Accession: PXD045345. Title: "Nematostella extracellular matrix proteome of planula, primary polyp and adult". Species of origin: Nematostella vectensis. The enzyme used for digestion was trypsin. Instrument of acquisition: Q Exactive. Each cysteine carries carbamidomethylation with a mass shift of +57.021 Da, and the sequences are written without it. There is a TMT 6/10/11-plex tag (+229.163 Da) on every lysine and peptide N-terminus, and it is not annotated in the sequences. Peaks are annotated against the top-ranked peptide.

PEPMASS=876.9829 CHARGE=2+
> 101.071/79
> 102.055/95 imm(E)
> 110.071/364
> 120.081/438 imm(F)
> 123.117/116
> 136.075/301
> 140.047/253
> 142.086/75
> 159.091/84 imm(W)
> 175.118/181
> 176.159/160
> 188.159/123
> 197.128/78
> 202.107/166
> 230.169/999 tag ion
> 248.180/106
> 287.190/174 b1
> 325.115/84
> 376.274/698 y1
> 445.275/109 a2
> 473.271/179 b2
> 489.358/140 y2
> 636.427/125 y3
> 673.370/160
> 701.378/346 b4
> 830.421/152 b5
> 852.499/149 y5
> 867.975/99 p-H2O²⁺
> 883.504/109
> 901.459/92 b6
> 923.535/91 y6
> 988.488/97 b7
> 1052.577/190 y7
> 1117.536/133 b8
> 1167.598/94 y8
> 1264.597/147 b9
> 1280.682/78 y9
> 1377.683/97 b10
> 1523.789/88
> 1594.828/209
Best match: GWLN[+0.9840]EASEFLK - confident, 99%
PTMs: deamidation on N4
Calculated mass: 1751.9500 Da
Mass error: +0.7 ppm
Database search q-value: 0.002